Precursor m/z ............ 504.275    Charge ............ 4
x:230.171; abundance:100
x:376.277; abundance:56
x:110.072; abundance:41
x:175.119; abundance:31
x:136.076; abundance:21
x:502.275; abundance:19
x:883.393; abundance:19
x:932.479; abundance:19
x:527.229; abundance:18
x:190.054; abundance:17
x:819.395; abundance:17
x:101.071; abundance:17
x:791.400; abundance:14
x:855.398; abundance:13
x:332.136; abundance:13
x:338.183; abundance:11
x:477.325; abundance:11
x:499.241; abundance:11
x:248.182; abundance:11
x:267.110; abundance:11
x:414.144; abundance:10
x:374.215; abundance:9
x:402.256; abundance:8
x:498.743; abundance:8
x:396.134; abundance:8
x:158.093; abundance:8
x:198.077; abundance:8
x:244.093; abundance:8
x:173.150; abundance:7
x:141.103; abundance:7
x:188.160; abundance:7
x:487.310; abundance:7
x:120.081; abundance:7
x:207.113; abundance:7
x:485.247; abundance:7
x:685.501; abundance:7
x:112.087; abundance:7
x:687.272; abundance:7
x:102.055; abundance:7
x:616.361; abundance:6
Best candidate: [Acetyl]-M[Oxidation]M[Oxidation]GHRPVLVLSQNTK[TMT6plex]
How sure: good
Runners-up: nothing close
Modifications: acetylation on the N-terminus, oxidation on M1, oxidation on M2 and a TMT 6/10/11-plex tag on K15 | Molecular formula: C83[13C]4H149N24[15N]O25S2 | Calculated monoisotopic mass: 2013.0702 Da | Intensity explained: 54% | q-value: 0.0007 | Protein match: T-complex protein 1 subunit gamma (CCT3, P49368) | Position in protein: 1-15 | Species: Homo sapiens | Measured neutral mass: 2013.071 Da | Order not shown by the fragments: M2-R5, P6-V7, V9-N13
Peak labels:
x:230.171; abundance:100; ann:whole tag
x:376.277; abundance:56; ann:y1
x:110.072; abundance:41; ann:imm(H)
x:175.119; abundance:31; ann:?
x:136.076; abundance:21; ann:?
x:502.275; abundance:19; ann:?
x:883.393; abundance:19; ann:b7
x:932.479; abundance:19; ann:b8-CH4SO
x:527.229; abundance:18; ann:?
x:190.054; abundance:17; ann:b1
x:819.395; abundance:17; ann:b7-CH4SO
x:101.071; abundance:17; ann:imm(Q)
x:791.400; abundance:14; ann:?
x:855.398; abundance:13; ann:a7
x:332.136; abundance:13; ann:?
x:338.183; abundance:11; ann:?
x:477.325; abundance:11; ann:y2
x:499.241; abundance:11; ann:?
x:248.182; abundance:11; ann:?
x:267.110; abundance:11; ann:?
x:414.144; abundance:10; ann:?
x:374.215; abundance:9; ann:?
x:402.256; abundance:8; ann:?
x:498.743; abundance:8; ann:b8^2
x:396.134; abundance:8; ann:?
x:158.093; abundance:8; ann:?
x:198.077; abundance:8; ann:?
x:244.093; abundance:8; ann:?
x:173.150; abundance:7; ann:?
x:141.103; abundance:7; ann:?
x:188.160; abundance:7; ann:?
x:487.310; abundance:7; ann:?
x:120.081; abundance:7; ann:?
x:207.113; abundance:7; ann:?
x:485.247; abundance:7; ann:?
x:685.501; abundance:7; ann:?
x:112.087; abundance:7; ann:imm(R-NH3)
x:687.272; abundance:7; ann:b5
x:102.055; abundance:7; ann:?
x:616.361; abundance:6; ann:?

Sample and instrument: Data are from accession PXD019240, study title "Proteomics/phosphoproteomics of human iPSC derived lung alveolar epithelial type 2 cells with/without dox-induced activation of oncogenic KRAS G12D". Taxonomy: Homo sapiens. Sample conditions: strain: iPSC line with NKX2-1 GFP and SFTPC tdTomato reporters; material: iPSC-derived alveolar epithelial type 2 cells; genotype: doxycycline-inducible KRAS G12D in AAVS1; extract: whole proteome; tmt mix: doxycycline vs vehicle. Protease used: trypsin. The measurements were made on Q Exactive HF-X. Charge deconvolution was applied to those fragments whose charge was readable.